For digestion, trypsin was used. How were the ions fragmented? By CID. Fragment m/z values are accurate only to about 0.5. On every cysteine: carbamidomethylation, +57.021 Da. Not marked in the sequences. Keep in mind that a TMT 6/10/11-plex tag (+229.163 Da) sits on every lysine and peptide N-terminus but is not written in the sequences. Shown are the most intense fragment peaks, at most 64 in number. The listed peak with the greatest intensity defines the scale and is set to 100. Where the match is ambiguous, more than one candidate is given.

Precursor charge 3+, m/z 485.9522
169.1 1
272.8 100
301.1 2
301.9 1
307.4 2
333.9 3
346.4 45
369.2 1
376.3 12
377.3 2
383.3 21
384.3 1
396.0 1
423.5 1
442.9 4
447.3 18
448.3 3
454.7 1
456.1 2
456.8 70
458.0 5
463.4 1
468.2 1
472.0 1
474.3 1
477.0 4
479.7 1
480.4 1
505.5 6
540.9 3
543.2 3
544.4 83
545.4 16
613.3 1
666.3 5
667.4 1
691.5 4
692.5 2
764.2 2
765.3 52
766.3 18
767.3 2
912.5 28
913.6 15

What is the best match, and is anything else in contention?
CLYVFPAK
P(correct): 99%

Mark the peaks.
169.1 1 n/a
272.8 100 y3^2+
301.1 2 n/a
301.9 1 n/a
307.4 2 n/a
333.9 3 n/a
346.4 45 y4^2+
369.2 1 n/a
376.3 12 y1
377.3 2 y1 M+1
383.3 21 b4^2+
384.3 1 n/a
396.0 1 n/a
423.5 1 n/a
442.9 4 n/a
447.3 18 y2
448.3 3 y2 M+1
454.7 1 n/a
456.1 2 n/a
456.8 70 b5^2+
458.0 5 n/a
463.4 1 n/a
468.2 1 n/a
472.0 1 n/a
474.3 1 n/a
477.0 4 n/a
479.7 1 n/a
480.4 1 n/a
505.5 6 b6^2+
540.9 3 b7^2+
543.2 3 n/a
544.4 83 y3
545.4 16 y3 M+1
613.3 1 n/a
666.3 5 b3
667.4 1 b3 M+1
691.5 4 y4
692.5 2 y4 M+1
764.2 2 n/a
765.3 52 b4
766.3 18 b4 M+1
767.3 2 n/a
912.5 28 b5
913.6 15 b5 M+1

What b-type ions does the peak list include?
b3, b4, b5, b6 and b7.

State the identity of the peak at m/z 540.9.
That's b7^2+ at m/z 540.9, in other words the first 7 residues (CLYVFPA), charge 2+.